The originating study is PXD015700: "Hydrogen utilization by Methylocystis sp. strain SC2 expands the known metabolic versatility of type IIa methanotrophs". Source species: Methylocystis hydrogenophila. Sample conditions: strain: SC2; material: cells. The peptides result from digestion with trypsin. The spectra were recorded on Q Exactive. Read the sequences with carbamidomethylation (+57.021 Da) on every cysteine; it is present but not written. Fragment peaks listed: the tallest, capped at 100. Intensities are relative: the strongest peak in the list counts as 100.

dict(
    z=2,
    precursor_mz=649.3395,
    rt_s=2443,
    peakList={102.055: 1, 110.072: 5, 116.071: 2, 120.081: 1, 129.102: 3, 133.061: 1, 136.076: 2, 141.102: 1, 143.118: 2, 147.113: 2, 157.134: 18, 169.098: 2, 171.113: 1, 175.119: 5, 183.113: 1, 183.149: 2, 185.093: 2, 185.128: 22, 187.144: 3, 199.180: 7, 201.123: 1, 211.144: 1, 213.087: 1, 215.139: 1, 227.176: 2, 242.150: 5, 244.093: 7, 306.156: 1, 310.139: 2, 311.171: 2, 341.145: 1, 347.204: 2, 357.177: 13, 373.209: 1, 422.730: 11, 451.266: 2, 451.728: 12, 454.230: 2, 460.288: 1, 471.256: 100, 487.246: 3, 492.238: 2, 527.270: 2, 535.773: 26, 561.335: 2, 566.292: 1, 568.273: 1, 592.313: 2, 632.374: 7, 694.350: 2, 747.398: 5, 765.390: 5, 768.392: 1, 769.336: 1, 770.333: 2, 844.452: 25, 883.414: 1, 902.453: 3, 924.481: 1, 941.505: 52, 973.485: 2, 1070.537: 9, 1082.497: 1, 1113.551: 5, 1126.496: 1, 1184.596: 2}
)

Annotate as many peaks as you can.
175.119 y1; 347.204 y3; 460.288 y4; 561.335 y5; 632.374 y6; 747.398 y7; 844.452 y8; 422.730 y8^2+; 941.505 y9; 471.256 y9^2+; 1113.551 y11; 1184.596 y12; 185.128 b2; 242.150 b3; 357.177 b4; 454.230 b5; 924.481 y9-17; 157.134 a2; 185.093 internal DP-28; 187.144 internal TI-28; 213.087 internal DP; 215.139 internal TI; 244.093 internal AGD; 310.139 internal DPP; 341.145 internal AGDP

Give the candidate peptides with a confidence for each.
LAGDPPDATITAR, very strong

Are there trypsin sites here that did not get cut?
Missed sites: 0.

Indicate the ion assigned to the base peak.
What appears at m/z 471.256 is y9^2+, namely the last 9 residues (PPDATITAR), charge 2+.

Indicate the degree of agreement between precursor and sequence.
The calculated m/z equals 649.3410; accordingly, the error equals -2.3 ppm.

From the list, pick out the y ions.
y1, y3, y4, y5, y6, y7, y8, y9, y11 and y12.